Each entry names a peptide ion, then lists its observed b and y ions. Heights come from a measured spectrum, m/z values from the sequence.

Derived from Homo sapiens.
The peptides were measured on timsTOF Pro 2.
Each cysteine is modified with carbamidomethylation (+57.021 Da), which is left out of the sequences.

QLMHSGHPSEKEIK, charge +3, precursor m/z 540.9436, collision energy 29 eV
242.150:18 [b2+]
260.197:34 [y2+]
299.144:28 [b5++]
373.190:38 [b3+]
389.239:81 [y3+]
396.185:34 [b7++]
415.735:83 [y7++]
484.264:29 [y8++]
488.227:33 [b9++]
510.249:43 [b4+]
512.775:13 [y9++]
517.334:43 [y4+]
552.748:56 [b10++]
556.291:32 [y10++]
597.281:15 [b5+]
624.820:87 [y11++]
646.377:92 [y5+]
654.303:35 [b6+]
681.317:19 [b12++]
690.340:88 [y12++]
733.409:100 [y6+]
737.859:15 [b13++]
746.882:30 [y13++]
791.362:6 [b7+]
830.462:62 [y7+]
1024.542:41 [y9+]
1104.489:17 [b10+]
1111.574:17 [y10+]
1248.633:21 [y11+]

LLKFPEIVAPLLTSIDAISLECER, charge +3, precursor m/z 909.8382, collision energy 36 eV
304.162:21 [y2+]
464.192:58 [y3+]
470.797:21 [b8++]
593.235:40 [y4+]
603.295:9 [y10++]
706.319:9 [y5+]
718.450:44 [b13++]
793.351:22 [y6+]
876.021:100 [b16++]
894.464:19 [y16++]
911.540:20 [b17++]
968.082:46 [b18++]
977.472:20 [y8+]
1132.661:50 [b21++]
1221.760:37 [b11+]
1292.615:37 [y11+]
1393.663:9 [y12+]

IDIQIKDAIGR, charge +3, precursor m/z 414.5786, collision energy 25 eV
229.118:19 [b2+]
345.224:10 [y3+]
386.737:36 [y7++]
416.262:41 [y4+]
470.261:50 [b4+]
507.309:70 [y9++]
531.289:100 [y5+]
564.822:11 [y10++]
583.345:33 [b5+]
659.383:54 [y6+]
772.468:12 [y7+]
900.526:10 [y8+]

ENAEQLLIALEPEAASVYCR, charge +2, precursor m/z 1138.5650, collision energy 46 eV
315.130:63 [b3+]
444.173:100 [b4+]
498.213:24 [y3+]
798.399:22 [b7+]
826.388:65 [y7+]
911.483:40 [b8+]
982.520:10 [b9+]
1052.483:27 [y9+]
1095.604:11 [b10+]
1181.526:88 [y10+]
1224.647:11 [b11+]
1294.610:44 [y11+]
1365.647:11 [y12+]
1478.731:22 [y13+]
1591.815:11 [y14+]

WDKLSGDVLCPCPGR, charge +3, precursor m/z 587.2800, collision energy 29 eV
329.193:8 [y3+]
373.657:64 [y6++]
489.224:45 [y4+]
543.293:27 [b4+]
586.277:100 [y5+]
630.325:23 [b5+]
746.307:32 [y6+]
802.373:36 [b7+]
859.391:38 [y7+]
901.441:55 [b8+]